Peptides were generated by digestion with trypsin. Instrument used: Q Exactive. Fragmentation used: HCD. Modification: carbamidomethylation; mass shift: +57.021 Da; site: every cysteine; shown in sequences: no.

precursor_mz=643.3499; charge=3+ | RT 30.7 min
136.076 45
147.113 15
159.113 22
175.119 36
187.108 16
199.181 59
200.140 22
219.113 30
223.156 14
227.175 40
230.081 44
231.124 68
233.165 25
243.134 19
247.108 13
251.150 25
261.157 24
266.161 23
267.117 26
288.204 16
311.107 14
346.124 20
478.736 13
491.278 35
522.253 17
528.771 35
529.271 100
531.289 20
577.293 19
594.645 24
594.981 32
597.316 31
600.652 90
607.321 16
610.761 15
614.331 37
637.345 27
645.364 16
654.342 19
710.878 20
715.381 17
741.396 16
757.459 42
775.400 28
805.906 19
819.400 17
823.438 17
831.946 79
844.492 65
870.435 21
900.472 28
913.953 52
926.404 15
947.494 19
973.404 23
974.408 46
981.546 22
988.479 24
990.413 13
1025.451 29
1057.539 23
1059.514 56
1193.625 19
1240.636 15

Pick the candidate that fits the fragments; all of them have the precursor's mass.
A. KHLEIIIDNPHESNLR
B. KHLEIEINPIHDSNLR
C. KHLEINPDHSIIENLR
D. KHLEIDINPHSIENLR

Chosen: C (KHLEINPDHSIIENLR). Compare the matched b and y ions: 8 for A, 8 for B, 16 for C and 9 for D.

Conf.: 0.99
Peak annotations: [(600.652, "y15^3"), (831.946, "y14^2"), (844.492, "y7"), (757.459, "y6"), (175.119, "y1"), (491.278, "y8^2"), (597.316, "y10^2"), (900.472, "y15^2"), (775.400, "y13^2"), (637.345, "prec-H2O^3"), (266.161, "b2"), (981.546, "y8"), (710.878, "y12^2"), (531.289, "y4"), (1193.625, "y10"), (947.494, "b8"), (654.342, "y11^2"), (577.293, "b10-H2O^2"), (823.438, "y14-NH3^2"), (288.204, "y2")]